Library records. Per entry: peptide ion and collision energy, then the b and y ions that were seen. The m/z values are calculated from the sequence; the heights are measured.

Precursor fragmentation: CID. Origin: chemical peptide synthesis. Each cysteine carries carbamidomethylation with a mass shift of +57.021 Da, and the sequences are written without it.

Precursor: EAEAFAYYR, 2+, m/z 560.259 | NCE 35
572.283 | 100 [y4]
501.246 | 59 [y3]
719.351 | 51 [y5]
338.182 | 41 [y2]
790.388 | 19 [y6]
548.235 | 10 [b5]
919.431 | 9 [y7]
201.087 | 8 [b2]
619.272 | 7 [b6]
401.167 | 5 [b4]
782.336 | 5 [b7]
330.130 | 4 [b3]
460.219 | 4 [y7++]
175.119 | 3 [y1]
945.399 | 2 [b8]

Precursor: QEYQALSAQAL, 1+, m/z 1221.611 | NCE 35
1090.516 | 100 [b10]
1019.479 | 62 [b9]
891.421 | 29 [b8]
733.352 | 18 [b6]
820.384 | 13 [b7]
673.388 | 7 [y7]
964.510 | 7 [y9]
602.351 | 6 [y6]
620.267 | 4 [b5]
801.446 | 4 [y8]
421.172 | 3 [b3]
489.267 | 2 [y5]
549.230 | 1 [b4]

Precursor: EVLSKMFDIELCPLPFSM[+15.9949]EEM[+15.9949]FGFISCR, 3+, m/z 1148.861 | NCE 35
885.370 | 100 [y14++]
1070.454 | 97 [y17++]
990.439 | 85 [y16++]
1063.549 | 61 [b9]
886.424 | 53 [y7]
1305.676 | 37 [b11]
1512.201 | 33 [b25++]
1126.996 | 32 [y18++]
1465.707 | 32 [b12]
739.356 | 30 [y6]
1675.843 | 28 [b14]
1192.592 | 27 [b10]
422.182 | 25 [y3]
1191.517 | 25 [y19++]
535.266 | 21 [y4]
886.952 | 20 [b15++]
1455.659 | 20 [b24++]
1353.614 | 19 [b22++]
1769.733 | 14 [y14]
835.438 | 13 [b7]
836.844 | 13 [y13++]
682.334 | 12 [y5]
1033.459 | 12 [y8]
1525.612 | 11 [y12]
1658.267 | 11 [y27++]
950.465 | 10 [b8]
1280.080 | 10 [b21++]
1444.627 | 10 [y23++]
1206.562 | 9 [b20++]
1291.545 | 9 [y10]
1608.733 | 9 [y26++]
960.486 | 8 [b16++]
1077.520 | 8 [b18++]
1382.125 | 8 [b23++]
1508.675 | 8 [y24++]
763.310 | 7 [y12++]
781.883 | 7 [b13++]
1162.502 | 7 [y9]
1248.059 | 7 [y20++]
1379.107 | 7 [y22++]
1555.717 | 7 [b26++]
1004.002 | 6 [b17++]
1635.732 | 6 [b27++]
1772.896 | 6 [b15]
838.425 | 5 [b14++]
941.912 | 5 [y15++]
596.800 | 3 [b10++]
688.370 | 3 [b6]
719.794 | 3 [y11++]
733.357 | 3 [b12++]
1552.191 | 3 [y25++]
335.150 | 2 [y2]
429.234 | 2 [b4]
517.233 | 2 [y8++]
532.278 | 2 [b9++]
646.276 | 2 [y10++]
1882.817 | 2 [y15]
1919.965 | 2 [b16]
342.202 | 1 [b3]
557.329 | 1 [b5]
581.755 | 1 [y9++]
1979.870 | 1 [y16]

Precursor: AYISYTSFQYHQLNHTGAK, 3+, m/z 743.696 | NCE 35
941.448 | 100 [y16++]
997.990 | 62 [y17++]
816.400 | 37 [y14++]
897.932 | 32 [y15++]
765.876 | 10 [y13++]
722.360 | 8 [y12++]
235.108 | 6 [b2]
348.192 | 4 [b3]
933.435 | 4 [b8]
435.224 | 3 [b4]
681.312 | 3 [b11++]
699.335 | 3 [b6]
584.797 | 2 [y10++]
598.287 | 2 [b5]
648.826 | 2 [y11++]
627.321 | 1 [y6]

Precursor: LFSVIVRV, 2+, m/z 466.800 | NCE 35
672.440 | 100 [y6]
261.160 | 43 [b2]
408.261 | 40 [b7++]
486.340 | 33 [y4]
373.256 | 21 [y3]
585.408 | 12 [y5]
274.187 | 10 [y2]
447.260 | 10 [b4]
348.192 | 9 [b3]
560.344 | 9 [b5]
815.514 | 9 [b7]
659.413 | 5 [b6]
819.509 | 3 [y7]
410.258 | 2 [y7++]

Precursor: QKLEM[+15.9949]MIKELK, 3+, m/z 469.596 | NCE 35
260.197 | 100 [y2]
575.814 | 80 [y9++]
454.751 | 40 [y7++]
574.296 | 40 [b9++]
519.272 | 20 [y8++]
630.419 | 13 [y5]
389.239 | 7 [y3]

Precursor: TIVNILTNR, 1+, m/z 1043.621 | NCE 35
541.334 | 100 [b5]
428.250 | 60 [b4]
616.378 | 45 [y5]
503.294 | 43 [y4]
755.466 | 29 [b7]
942.573 | 29 [y8]
390.210 | 28 [y3]
654.419 | 27 [b6]
730.421 | 27 [y6]
829.489 | 27 [y7]
869.509 | 12 [b8]
314.207 | 6 [b3]

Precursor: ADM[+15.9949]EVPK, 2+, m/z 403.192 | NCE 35
244.166 | 100 [y2]
562.218 | 57 [b5]
619.312 | 43 [y5]
310.160 | 16 [y5++]
472.277 | 14 [y4]
187.071 | 13 [b2]
367.673 | 13 [y6++]
463.149 | 12 [b4]
343.234 | 10 [y3]
734.339 | 9 [y6]
659.271 | 7 [b6]
147.113 | 6 [y1]
334.107 | 6 [b3]

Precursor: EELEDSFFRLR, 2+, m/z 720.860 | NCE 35
413.240 | 100 [y6++]
703.278 | 27 [b6]
825.473 | 23 [y6]
591.373 | 18 [y4]
656.338 | 15 [y10++]
470.754 | 8 [y7++]
616.246 | 5 [b5]
288.203 | 3 [y2]
1266.600 | 3 [b10]
259.092 | 2 [b2]
535.275 | 2 [y8++]
577.262 | 2 [b9++]
633.804 | 2 [b10++]
850.346 | 2 [b7]
940.500 | 2 [y7]
1153.516 | 2 [b9]
372.177 | 1 [b3]

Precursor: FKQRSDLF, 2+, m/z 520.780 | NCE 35
438.240 | 100 [b7++]
765.389 | 45 [y6]
762.389 | 18 [b6]
381.698 | 17 [b6++]
447.246 | 17 [y7++]
875.473 | 11 [b7]
276.171 | 10 [b2]
279.170 | 10 [y2]
166.086 | 9 [y1]
637.330 | 7 [y5]
404.229 | 5 [b3]
560.330 | 3 [b4]
280.669 | 2 [b4++]
383.198 | 2 [y6++]
647.362 | 2 [b5]
481.229 | 1 [y4]
893.484 | 1 [y7]

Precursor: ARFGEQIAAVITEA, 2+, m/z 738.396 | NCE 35
1043.563 | 100 [b10]
693.872 | 64 [b13++]
1156.647 | 56 [b11]
578.827 | 49 [b11++]
629.351 | 47 [b12++]
437.233 | 42 [b8++]
1044.557 | 36 [y10]
944.495 | 35 [b9]
433.229 | 25 [y4]
522.285 | 25 [b10++]
320.145 | 20 [y3]
873.458 | 20 [b8]
802.421 | 18 [b7]
532.298 | 13 [y5]
674.372 | 13 [y7]
1257.695 | 13 [b12]
603.335 | 11 [y6]
689.337 | 9 [b6]
561.278 | 5 [b5]
702.878 | 5 [y13++]
472.751 | 4 [b9++]
787.456 | 4 [y8]
915.515 | 4 [y9]
1248.647 | 4 [y12]
219.098 | 2 [y2]

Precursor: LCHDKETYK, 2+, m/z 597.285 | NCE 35
920.447 | 100 [y7]
460.727 | 80 [y7++]
540.743 | 71 [y8++]
783.345 | 54 [b6]
668.361 | 49 [y5]
526.208 | 39 [b4]
411.181 | 35 [b3]
1047.456 | 32 [b8]
274.122 | 22 [b2]
524.232 | 18 [b8++]
540.266 | 10 [y4]
884.393 | 10 [b7]
310.176 | 9 [y2]
654.303 | 5 [b5]
442.700 | 3 [b7++]
327.655 | 2 [b5++]

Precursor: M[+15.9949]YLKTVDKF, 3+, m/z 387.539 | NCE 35
425.755 | 100 [y7++]
507.287 | 69 [y8++]
409.208 | 62 [y3]
369.213 | 38 [y6++]
508.277 | 31 [y4]
305.166 | 23 [y5++]
311.106 | 15 [b2]
424.190 | 15 [b3]
498.265 | 15 [b8++]
552.285 | 15 [b4]
294.181 | 8 [y2]
376.704 | 8 [b6++]
609.324 | 8 [y5]

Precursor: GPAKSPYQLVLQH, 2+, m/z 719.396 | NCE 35
1084.579 | 100 [y9]
997.547 | 97 [y8]
701.362 | 83 [b7]
1282.715 | 56 [b12]
606.840 | 44 [y10++]
1041.573 | 42 [b10]
1154.657 | 37 [b11]
641.861 | 35 [b12++]
690.885 | 32 [y12++]
1283.711 | 32 [y11]
441.246 | 25 [b5]
609.372 | 24 [y5]
354.214 | 22 [b4]
942.504 | 21 [b9]
397.219 | 20 [y3]
900.494 | 17 [y7]
496.288 | 16 [y4]
829.420 | 16 [b8]
521.290 | 8 [b10++]
542.793 | 8 [y9++]
577.832 | 8 [b11++]
737.430 | 7 [y6]
1212.674 | 7 [y10]
226.119 | 6 [b3]
284.135 | 4 [y2]
471.756 | 4 [b9++]
269.653 | 3 [b6++]
450.751 | 3 [y7++]
538.298 | 3 [b6]
415.214 | 1 [b8++]
499.277 | 1 [y8++]